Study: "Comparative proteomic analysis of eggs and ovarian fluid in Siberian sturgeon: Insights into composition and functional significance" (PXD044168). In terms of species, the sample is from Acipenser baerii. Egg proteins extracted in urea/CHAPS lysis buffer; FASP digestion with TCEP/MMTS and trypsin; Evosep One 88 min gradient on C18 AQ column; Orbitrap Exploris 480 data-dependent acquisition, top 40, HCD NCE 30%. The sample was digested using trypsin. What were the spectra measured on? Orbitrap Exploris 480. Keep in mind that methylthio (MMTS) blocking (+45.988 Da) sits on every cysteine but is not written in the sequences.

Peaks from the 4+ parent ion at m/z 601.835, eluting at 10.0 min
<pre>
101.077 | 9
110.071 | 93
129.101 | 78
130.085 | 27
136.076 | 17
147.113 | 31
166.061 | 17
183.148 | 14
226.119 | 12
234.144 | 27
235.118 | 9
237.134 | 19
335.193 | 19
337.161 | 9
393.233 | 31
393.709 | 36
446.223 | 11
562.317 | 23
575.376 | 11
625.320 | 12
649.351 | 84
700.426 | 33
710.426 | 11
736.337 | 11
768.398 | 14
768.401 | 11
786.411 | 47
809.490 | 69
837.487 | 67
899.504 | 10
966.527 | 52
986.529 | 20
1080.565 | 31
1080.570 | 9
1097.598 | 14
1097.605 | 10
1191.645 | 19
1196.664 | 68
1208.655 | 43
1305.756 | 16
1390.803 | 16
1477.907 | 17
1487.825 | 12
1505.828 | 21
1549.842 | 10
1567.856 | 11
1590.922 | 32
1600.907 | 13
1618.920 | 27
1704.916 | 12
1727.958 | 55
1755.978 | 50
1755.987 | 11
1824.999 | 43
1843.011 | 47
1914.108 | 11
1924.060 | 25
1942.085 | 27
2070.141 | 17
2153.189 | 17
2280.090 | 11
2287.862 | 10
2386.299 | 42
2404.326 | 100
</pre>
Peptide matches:
1. VHRPLPHENKPLSLHSVQTSK 99%
Molecular formula: C106H174N34O30
Monoisotopic mass: 2403.3135 Da
Share of listed intensity explained: 79%
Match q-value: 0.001
Protein: Cystatin-B (EOD39_17489, A0A444V3A7)
Protein positions: 71-91
Observed mass: 2403.311 Da
Order not fixed by the main ion series: V1-H2, P4-P6, P11-L12
Peak identities: y1 (147.11) | y2 (234.14) | y3 (335.19) | y5 (562.32) | y6 (649.35) | y7 (786.41) | y7²⁺ (393.71) | y8 (899.50) | y9 (986.53) | y11 (1196.66) | y14 (1567.86) | y15 (1704.92) | b2 (237.13) | b3 (393.23) | b6 (700.43) | b7 (837.49) | b8 (966.53) | b9 (1080.57) | b10 (1208.66) | b13 (1505.83) | b14 (1618.92) | b15 (1755.98) | b16 (1843.01) | b17 (1942.09) | b18 (2070.14) | y1-H2O (129.10) | y1-NH3 (130.09) | y4-NH3 (446.22) | y7-H2O (768.40) | y14-H2O (1549.84) | b10-NH3 (1191.65) | b13-H2O (1487.83) | b14-H2O (1600.91) | b16-H2O (1825.00) | b17-H2O (1924.06) | b19-H2O (2153.19) | a7 (809.49) | a14 (1590.92) | precursor (2404.33) | internal-PH (235.12) | Imm-H (110.07)